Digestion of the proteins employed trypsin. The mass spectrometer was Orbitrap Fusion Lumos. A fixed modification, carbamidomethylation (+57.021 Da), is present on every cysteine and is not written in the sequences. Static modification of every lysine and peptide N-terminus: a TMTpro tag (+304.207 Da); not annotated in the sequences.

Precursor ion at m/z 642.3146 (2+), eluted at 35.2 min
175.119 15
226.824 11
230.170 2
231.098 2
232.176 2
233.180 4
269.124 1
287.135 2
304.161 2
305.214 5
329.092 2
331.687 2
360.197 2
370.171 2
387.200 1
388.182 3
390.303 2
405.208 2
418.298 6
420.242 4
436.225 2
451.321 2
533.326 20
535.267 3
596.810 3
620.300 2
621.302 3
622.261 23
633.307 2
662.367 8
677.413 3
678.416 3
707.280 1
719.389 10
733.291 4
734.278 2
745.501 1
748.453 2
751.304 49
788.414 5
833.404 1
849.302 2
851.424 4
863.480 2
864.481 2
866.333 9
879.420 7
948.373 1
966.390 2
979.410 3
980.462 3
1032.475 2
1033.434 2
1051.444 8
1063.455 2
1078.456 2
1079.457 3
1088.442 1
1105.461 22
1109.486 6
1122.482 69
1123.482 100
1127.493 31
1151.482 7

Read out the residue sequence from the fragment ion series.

Precursor at m/z 642.3146 and 2+, hence neutral mass 1282.615 Da.

Stepping through the y ions from the C-terminus, beginning from water plus a proton (19.018):
y1 175.119: +156.101 = R
y2 304.161: +129.042 = E
y3 405.208: +101.047 = T
y5 622.261: +217.053 = maybe C(+57.02) + G; order not shown
y6 751.304: +129.043 = E
y7 866.333: +115.029 = D
Taking the last y ion from MH+ leaves 417.29 = L/I with the terminal +304.21

b series, read from the N-terminus, beginning at a proton (1.007):
b1 418.298: +417.291 = L/I with the terminal +304.21
b2 533.326: +115.028 = D
b3 662.367: +129.041 = E
b4 719.389: +57.022 = G
b5 879.420: +160.031 = C(+57.02)
b6 980.462: +101.042 = T
Gap from the last b ion to MH+ - H2O: 285.15 = maybe E + R, or V + W; order not shown

The matching peptide is LDEGCTER; 1282.615 Da is its calculated mass. The steps do not tell L from I, so the letters chosen there are not shown by the ladders.

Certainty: 0.99
Matched peaks: y6 (751.30) | y5 (622.26) | b2 (533.33) | y1 (175.12) | b4 (719.39) | y7 (866.33) | b3 (662.37) | b5 (879.42) | b1 (418.30) | intact tag (305.21) | y6-18 (733.29) | a5 (851.42) | b6 (980.46) | y3-17 (388.18) | y2 (304.16) | a1 (390.30) | parent-18^2 (633.31) | y7-17 (849.30) | y2-17 (287.14) | y6-17 (734.28) | y3 (405.21) | y3-18 (387.20)